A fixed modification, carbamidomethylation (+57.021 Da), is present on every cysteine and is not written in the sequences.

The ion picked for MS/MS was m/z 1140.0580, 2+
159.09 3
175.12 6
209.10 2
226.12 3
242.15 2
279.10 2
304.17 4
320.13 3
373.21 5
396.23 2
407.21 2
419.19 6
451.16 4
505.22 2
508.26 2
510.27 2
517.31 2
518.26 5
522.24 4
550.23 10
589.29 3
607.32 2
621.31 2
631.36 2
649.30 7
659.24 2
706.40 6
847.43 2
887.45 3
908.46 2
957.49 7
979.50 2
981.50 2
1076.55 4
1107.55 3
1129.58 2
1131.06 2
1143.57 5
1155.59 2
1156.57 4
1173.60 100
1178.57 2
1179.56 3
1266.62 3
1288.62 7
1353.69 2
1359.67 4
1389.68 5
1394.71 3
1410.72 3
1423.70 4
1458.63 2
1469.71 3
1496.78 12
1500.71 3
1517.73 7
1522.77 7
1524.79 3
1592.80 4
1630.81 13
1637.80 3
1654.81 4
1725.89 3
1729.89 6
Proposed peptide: MDFGVVLQTDPPASDVVTTMR (very high)
Modified residues: none
Formula: C98H159N25O33S2
Theoretical neutral mass: 2278.0974 Da
Mass error: +1.8 ppm
Share of listed intensity explained: 64%
Bond coverage: 15 of 20
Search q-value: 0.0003
Protein match: F420-dependent glucose-6-phosphate dehydrogenase (fgd3, A0ABY3YWT6)
Location: 1-21
Organism: Streptomyces rimosus
Labelled peaks: 175.12: y1, 242.15: int. LQ, 304.17: int. FGV, 320.13: int. DFG, 407.21: y3, 419.19: int. DFGV, 451.16: b4, 508.26: y4, 522.24: a5, 550.23: b5, 607.32: y5, 621.31: a6, 649.30: b6, 706.40: y6, 908.46: y8, 979.50: y9, 1076.55: y10, 1131.06: precursor-H2O++, 1155.59: y11-H2O, 1156.57: y11-NH3, 1173.60: y11, 1288.62: y12, 1389.68: y13, 1500.71: y14-NH3, 1517.73: y14, 1630.81: y15, 1729.89: y16

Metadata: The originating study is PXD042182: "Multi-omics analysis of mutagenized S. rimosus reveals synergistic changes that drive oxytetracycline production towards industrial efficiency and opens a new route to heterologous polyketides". Sample origin: Streptomyces rimosus subsp. rimosus. The proteins underwent trypsin digestion. Instrument = Q Exactive HF. The software merged each recognised isotope cluster into one peak at charge 1.